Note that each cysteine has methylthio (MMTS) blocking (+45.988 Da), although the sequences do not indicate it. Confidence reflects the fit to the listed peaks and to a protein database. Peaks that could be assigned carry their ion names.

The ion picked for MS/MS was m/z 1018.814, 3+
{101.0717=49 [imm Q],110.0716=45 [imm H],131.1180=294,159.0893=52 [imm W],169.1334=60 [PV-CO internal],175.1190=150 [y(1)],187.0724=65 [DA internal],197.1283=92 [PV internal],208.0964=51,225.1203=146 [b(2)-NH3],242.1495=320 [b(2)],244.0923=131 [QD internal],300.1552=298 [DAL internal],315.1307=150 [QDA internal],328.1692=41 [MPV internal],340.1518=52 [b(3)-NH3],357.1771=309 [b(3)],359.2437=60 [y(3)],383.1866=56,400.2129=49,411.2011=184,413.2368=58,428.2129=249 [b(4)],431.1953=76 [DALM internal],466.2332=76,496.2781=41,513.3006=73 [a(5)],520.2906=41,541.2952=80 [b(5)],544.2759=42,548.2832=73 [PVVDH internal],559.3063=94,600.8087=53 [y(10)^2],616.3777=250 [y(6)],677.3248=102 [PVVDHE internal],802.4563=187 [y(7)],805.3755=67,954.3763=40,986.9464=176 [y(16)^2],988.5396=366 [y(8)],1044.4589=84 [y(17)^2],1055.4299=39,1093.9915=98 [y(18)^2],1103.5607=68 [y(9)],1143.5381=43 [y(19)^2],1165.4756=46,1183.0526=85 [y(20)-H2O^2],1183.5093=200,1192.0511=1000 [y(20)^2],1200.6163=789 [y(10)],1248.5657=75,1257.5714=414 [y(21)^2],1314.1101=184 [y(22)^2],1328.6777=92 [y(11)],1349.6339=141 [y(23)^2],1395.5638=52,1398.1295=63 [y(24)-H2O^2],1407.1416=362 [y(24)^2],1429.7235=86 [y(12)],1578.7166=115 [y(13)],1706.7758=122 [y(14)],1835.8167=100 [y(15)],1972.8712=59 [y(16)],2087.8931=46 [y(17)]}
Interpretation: LQDALMPVVDHEQCTQPDWWGSLAIR
Reliability: 0.99
Mods: only the fixed ones | Formula: C134H204N36O40S3 | Calculated mass: 3053.4198 Da | Share of listed intensity explained: 84% | Cleavages seen: 21 of 25 | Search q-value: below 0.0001 | Taxon: Gallus gallus | Observed mass: 3053.420 Da

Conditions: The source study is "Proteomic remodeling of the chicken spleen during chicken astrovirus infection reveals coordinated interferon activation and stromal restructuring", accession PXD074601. The sample analysed here came from Gallus gallus. Conditions of this sample: strain: specific-pathogen-free White Leghorn; material: spleen; time: 4 days post-infection. Proteolysis was carried out with trypsin. Acquisition was done on Q Exactive.